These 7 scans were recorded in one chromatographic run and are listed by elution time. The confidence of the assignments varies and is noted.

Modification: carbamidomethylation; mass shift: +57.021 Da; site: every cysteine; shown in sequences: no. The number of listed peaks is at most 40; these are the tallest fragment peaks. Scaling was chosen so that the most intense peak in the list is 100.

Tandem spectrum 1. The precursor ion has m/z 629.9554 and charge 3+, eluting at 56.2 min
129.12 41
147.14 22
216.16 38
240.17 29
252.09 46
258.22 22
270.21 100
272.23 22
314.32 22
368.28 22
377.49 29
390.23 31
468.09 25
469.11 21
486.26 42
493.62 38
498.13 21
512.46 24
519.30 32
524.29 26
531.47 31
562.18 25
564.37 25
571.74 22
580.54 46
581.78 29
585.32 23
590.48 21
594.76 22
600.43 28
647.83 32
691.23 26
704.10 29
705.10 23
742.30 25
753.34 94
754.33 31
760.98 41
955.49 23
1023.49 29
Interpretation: SS[+79.9663]LNLNTTSHPHEASGR (low, 45%); else S[+79.9663]SLNLNTTSHPHEASGR (low, 40%); else something else (very low, 15%)
Taxon: Saccharomyces cerevisiae
Precursor neutral mass: 1886.844 Da
Matched peaks, taking the likeliest candidate: b3-H3PO4 (270.21); b3 (368.28); y7++ (377.49); y4 (390.23); y5 (519.30); b14+++ (524.29); y11++ (590.48); b6-H2O (691.23); y13++ (704.10); y7 (753.34); y7 13C (754.33); y14++ (760.98)

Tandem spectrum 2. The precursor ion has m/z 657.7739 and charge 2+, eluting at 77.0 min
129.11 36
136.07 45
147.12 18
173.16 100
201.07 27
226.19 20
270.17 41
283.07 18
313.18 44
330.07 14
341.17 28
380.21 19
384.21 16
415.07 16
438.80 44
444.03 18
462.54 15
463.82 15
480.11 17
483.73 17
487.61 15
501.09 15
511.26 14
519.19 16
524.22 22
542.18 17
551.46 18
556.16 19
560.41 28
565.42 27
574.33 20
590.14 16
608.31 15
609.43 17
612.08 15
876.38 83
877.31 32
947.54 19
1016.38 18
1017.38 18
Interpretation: SIS[+79.9663]APMENEEK (fairly high, 85%); else S[+79.9663]ISAPMENEEK (very low, 15%)
Modified residues: phosphorylation on S3
Taxon: Saccharomyces cerevisiae
Precursor neutral mass: 1313.533 Da
Matched peaks, taking the likeliest candidate: y1-H2O (129.11); y1 (147.12); a2 (173.16); b2 (201.07); b3-H3PO4 (270.17); b4-H3PO4 (341.17); y7++ (438.80); y4 (519.19); y10-H3PO4++ (565.42); y7 (876.38); y7 13C (877.31); y8 (947.54); y9-H3PO4 (1016.38)

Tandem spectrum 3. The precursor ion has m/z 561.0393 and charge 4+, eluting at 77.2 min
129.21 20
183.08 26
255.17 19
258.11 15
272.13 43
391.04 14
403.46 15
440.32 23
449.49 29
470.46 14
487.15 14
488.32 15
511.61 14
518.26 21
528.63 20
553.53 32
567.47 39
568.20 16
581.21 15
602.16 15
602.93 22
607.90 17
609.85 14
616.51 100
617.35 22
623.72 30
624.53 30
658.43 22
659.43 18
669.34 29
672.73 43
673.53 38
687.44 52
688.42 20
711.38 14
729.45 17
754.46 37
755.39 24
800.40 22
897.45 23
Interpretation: KGS[+79.9663]NNSNRPPVIPLGTQEPR (medium, 65%); else KGSNNS[+79.9663]NRPPVIPLGTQEPR (very low, 25%)
Taxon: Saccharomyces cerevisiae
Precursor neutral mass: 2240.128 Da
Matched peaks, taking the likeliest candidate: b3-H3PO4 or y2-NH3 (255.17); y2 (272.13); b5 (581.21); b11++ (616.51); b12-H3PO4++ (623.72); y6-H2O (669.34); b12++ or b13-H3PO4++ (672.73); y6 (687.44); y6 13C (688.42); y7 (800.40); y8 (897.45)

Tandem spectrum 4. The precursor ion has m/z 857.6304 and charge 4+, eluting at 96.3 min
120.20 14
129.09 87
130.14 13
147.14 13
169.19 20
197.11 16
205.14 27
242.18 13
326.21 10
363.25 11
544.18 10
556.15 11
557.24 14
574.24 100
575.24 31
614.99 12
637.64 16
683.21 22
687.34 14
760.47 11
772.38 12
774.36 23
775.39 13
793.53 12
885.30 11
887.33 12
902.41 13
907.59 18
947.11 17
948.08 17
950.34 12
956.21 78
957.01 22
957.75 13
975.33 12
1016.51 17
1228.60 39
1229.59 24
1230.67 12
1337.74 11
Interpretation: FGS[+79.9663]DTDDDDIDLKPVEGGKDPDNQSLPNSEK (low, 45%); else FGSDT[+79.9663]DDDDIDLKPVEGGKDPDNQSLPNSEK (low, 40%)
Taxon: Saccharomyces cerevisiae
Precursor neutral mass: 3426.492 Da
Matched peaks, taking the likeliest candidate: y1-H2O (129.09); y1 (147.14); b2 (205.14); y3 (363.25); y5-NH3 (557.24); y5 (574.24); y5 13C (575.24); y11++ (614.99); y18+++ (637.64); y6 (687.34); y7 (774.36); y7 13C (775.39); y15++ (793.53); y8 (902.41); y17++ (907.59); b17++ or b9-H3PO4 (950.34); y18++ (956.21); y9 (1016.51); y11 (1228.60); y11 13C (1229.59)

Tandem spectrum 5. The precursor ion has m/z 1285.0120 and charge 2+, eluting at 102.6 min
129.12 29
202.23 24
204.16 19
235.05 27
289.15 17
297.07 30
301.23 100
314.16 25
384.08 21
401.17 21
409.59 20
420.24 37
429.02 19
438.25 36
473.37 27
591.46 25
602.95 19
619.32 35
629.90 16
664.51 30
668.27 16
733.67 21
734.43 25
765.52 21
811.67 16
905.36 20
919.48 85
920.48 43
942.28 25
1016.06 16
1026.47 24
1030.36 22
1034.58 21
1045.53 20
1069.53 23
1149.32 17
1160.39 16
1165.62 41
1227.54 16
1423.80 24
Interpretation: DSSNS[+79.9663]EDSEDEEMDGPTLLHPGK (very low, 35%); else DSS[+79.9663]NSEDSEDEEMDGPTLLHPGK (very low, 25%); else DS[+79.9663]SNSEDSEDEEMDGPTLLHPGK (very low, 20%); else DSSNSEDS[+79.9663]EDEEMDGPTLLHPGK (very low, 20%)
Taxon: Saccharomyces cerevisiae
Precursor neutral mass: 2568.009 Da
Matched peaks, taking the likeliest candidate: y1-H2O (129.12); y2 (204.16); y3 (301.23); y4-H2O (420.24); y4 (438.25); y6 (664.51); y7 (765.52); y9 (919.48); y9 13C (920.48); y10 (1034.58); y11 (1165.62); y22++ (1227.54); y13 (1423.80)

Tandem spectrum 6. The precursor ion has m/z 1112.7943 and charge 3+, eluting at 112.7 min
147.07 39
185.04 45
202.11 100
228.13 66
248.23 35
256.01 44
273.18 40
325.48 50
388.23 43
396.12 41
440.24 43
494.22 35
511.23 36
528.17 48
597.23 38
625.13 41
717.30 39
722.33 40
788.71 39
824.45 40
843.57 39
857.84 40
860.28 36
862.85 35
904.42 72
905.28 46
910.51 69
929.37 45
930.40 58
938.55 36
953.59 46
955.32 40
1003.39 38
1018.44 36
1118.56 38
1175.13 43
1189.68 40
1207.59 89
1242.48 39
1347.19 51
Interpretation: SNADSAPLDNANYPLS[+79.9663]DHS[+79.9663]PSLNSMDNTTK (very low, 30%); else SNADS[+79.9663]APLDNANYPLSDHS[+79.9663]PSLNSMDNTTK (very low, 15%); else SNADSAPLDNANY[+79.9663]PLSDHS[+79.9663]PSLNSMDNTTK (very low, 10%); else SNADSAPLDNANYPLSDHS[+79.9663]PS[+79.9663]LNSMDNTTK (very low, 10%); else something else (very low, 35%)
Precursor neutral mass: 3335.361 Da
Matched peaks, taking the likeliest candidate: y1 (147.07); b2 (202.11); y2 (248.23); b3 (273.18); b4 (388.23); b17-H2O++ (904.42); y8 (910.51); y17-H3PO4++ or y16++ (953.59); y11 (1207.59)

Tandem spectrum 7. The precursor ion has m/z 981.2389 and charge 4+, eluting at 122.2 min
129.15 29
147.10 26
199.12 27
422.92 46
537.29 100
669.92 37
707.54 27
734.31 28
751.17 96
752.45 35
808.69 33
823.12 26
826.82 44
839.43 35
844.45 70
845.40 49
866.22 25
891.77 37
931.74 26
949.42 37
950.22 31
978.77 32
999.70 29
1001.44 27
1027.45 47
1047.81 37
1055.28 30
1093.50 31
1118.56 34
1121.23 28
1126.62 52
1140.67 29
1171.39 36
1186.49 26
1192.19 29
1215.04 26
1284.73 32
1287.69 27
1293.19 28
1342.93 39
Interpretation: TPFQLIDSSHSQQPHYASPQYTAVLNS[+79.9663]PPLPPPAR (fairly high, 85%); else something else (very low, 15%)
Modified residues: phosphorylation on S27
Taxon: Saccharomyces cerevisiae
Precursor neutral mass: 3920.926 Da
Matched peaks: b2 (199.12); y8++ (422.92); y5 (537.29); y8 (844.45); y8 13C (845.40); y17++ (949.42); y26+++ (978.77); y10-H3PO4 (1027.45); b10 (1126.62); y11-H3PO4 (1140.67); b23++ (1293.19); b24++ (1342.93)

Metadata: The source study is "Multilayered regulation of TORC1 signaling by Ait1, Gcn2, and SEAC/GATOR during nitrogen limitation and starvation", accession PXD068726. Sample origin: Saccharomyces cerevisiae. Proteins reduced/alkylated (TCEP, iodoacetamide), digested with LysC then trypsin, C18 desalted, phosphopeptides enriched with Ti(IV)-IMAC (flow-through kept for total protein); label-free LC-MS/MS on Orbitrap Fusion Lumos. Digestion was done with trypsin. The experiment used Orbitrap Fusion Lumos as its mass spectrometer. Low-resolution MS/MS; allow 0.5 m/z on fragment masses.